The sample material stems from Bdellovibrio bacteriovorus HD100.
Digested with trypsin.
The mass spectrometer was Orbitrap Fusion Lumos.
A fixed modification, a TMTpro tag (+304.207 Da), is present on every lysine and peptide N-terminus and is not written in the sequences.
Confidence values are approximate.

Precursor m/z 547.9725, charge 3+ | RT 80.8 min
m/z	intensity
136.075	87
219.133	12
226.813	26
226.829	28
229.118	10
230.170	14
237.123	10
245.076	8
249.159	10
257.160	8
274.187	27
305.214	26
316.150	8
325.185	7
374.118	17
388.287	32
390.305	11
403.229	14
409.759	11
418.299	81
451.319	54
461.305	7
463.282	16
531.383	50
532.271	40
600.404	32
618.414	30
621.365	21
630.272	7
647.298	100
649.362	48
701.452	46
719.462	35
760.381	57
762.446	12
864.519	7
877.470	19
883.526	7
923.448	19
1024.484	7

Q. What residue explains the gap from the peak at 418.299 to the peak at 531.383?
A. The distance between the peaks is 113.084, which fits the residue mass of leucine or isoleucine (L/I), 113.084.

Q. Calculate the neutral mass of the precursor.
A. That works out to 1640.896 Da: (m/z − 1.00728) × 3.

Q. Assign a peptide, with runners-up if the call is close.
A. LLSTYIDEEVR
Certainty: 99%

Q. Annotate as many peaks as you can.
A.
ion	m/z
Imm-Y	136.075
internal-ID	229.118
internal-DE	245.076
y2-NH3	257.160
y2	274.187
tag ion	305.214
internal-DEE	374.118
a1	390.305
y3	403.229
b1	418.299
b2	531.383
y4	532.271
b3-H2O	600.404
b3	618.414
y5-NH3	630.272
y5	647.298
b4-H2O	701.452
b4	719.462
y6	760.381
b5-H2O	864.519
y7	923.448
y8	1024.484

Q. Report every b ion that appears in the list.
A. b1, b2, b3 and b4.